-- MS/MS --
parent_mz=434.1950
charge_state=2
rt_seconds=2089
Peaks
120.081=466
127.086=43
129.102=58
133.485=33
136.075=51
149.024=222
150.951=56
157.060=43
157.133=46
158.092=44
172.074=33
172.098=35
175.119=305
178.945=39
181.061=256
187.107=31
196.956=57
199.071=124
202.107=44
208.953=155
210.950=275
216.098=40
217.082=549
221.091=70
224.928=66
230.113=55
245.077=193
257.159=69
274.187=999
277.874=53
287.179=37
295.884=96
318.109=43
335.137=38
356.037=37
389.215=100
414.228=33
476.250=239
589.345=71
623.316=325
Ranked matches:
1) DEFSDVR, near certain
PTMs: none | Molecular formula: C36H54N10O15 | Organism: Salpingoeca rosetta | Precursor neutral mass: 866.375 Da | Order not shown by the fragments: D1-E2
Explained peaks:
y1 175.119
y2 274.187
y3 389.215
y4 476.250
y5 623.316
b2 245.077
y1-NH3 158.092
y2-NH3 257.159
y4-NH3²⁺ 230.113
a2 217.082
imm F 120.081

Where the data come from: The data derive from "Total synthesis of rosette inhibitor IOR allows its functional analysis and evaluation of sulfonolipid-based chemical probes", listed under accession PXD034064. Proteins were digested with trypsin.